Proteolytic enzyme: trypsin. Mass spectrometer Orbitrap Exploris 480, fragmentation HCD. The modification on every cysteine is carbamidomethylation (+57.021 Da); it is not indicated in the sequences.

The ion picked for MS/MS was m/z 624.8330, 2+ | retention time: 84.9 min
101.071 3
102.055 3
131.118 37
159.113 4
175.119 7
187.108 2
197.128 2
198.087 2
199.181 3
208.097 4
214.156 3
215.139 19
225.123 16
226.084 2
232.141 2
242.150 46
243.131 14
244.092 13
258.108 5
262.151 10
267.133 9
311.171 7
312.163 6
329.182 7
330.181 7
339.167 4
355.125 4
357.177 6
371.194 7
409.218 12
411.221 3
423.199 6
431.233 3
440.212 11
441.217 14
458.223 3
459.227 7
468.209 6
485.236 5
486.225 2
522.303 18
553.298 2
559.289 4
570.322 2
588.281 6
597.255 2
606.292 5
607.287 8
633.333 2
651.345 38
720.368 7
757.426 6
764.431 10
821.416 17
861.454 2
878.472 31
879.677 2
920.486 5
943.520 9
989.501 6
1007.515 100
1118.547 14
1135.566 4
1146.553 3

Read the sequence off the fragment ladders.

Precursor m/z = 624.8330, charge = 2+, neutral mass = 1247.651 Da.

y series from the C-terminal end, starting value H2O + H+ (19.018):
y1 175.119: +156.101 = R
y2 262.151: +87.032 = S
y3 409.218: +147.067 = F
y4 522.303: +113.085 = L/I
y5 651.345: +129.042 = E
y6 764.431: +113.086 = L/I
y7 878.472: +114.041 = N
y8 1007.515: +129.043 = E
y9 1135.566: +128.051 = Q
From: last y ion; to: whole peptide (MH+); difference: 113.09 = L/I

The b-ion series, read from the N-terminus, with a start of 1.007 (one proton):
b2 242.150: +241.143 = a gap that may be L/I + Q (this step gives no order)
b3 371.194: +129.044 = E
b4 485.236: +114.042 = N

Matched to LQENIELFSR, 1247.651 Da calc. The masses do not tell L from I, so that choice is not read from the ladders.

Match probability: 99%
Annotated peaks: 101.071: Q immonium; 102.055: E immonium; 175.119: y1; 214.156: a2; 225.123: b2-NH3; 226.084: int. EN-H2O; 242.150: b2; 244.092: int. EN; 258.108: int. QE; 262.151: y2; 339.167: int. ENI-H2O; 357.177: int. ENI; 371.194: b3; 409.218: y3; 468.209: b4-NH3; 485.236: b4; 522.303: y4; 559.289: y9-H2O^2; 633.333: y5-H2O; 651.345: y5; 764.431: y6; 861.454: y7-NH3; 878.472: y7; 989.501: y8-H2O; 1007.515: y8; 1118.547: y9-NH3; 1135.566: y9
Probable second peptide in the scan: LESVTLDM[Oxidation]LGR (2+, m/z 625.33): 232.141: y2; 243.131: b2; 607.287: y5; 720.368: y6; 821.416: y7; 920.486: y8